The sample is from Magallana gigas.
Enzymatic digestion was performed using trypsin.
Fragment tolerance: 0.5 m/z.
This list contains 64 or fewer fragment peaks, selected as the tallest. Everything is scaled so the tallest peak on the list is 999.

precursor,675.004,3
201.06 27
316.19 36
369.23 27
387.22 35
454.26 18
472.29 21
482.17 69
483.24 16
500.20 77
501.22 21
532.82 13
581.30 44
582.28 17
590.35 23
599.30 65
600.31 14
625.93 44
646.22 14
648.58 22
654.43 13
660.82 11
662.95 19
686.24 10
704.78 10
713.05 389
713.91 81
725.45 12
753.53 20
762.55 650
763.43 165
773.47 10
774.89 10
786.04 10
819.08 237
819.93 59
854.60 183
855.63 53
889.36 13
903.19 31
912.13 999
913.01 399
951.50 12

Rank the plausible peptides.
SLDALVSSADLGTYGTHSTK
Confidence: 99%

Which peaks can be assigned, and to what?
mz,ion
201.06,b2
316.19,b3
369.23,b4-18
387.22,b4
472.29,y4
482.17,b5-18
483.24,b5-18+i
500.20,b5
501.22,b5+i
590.35,y11^2
599.30,b6
600.31,b6+i
625.93,y12^2
713.05,y14^2
762.55,y15^2
819.08,y16^2
854.60,y17^2
912.13,y18^2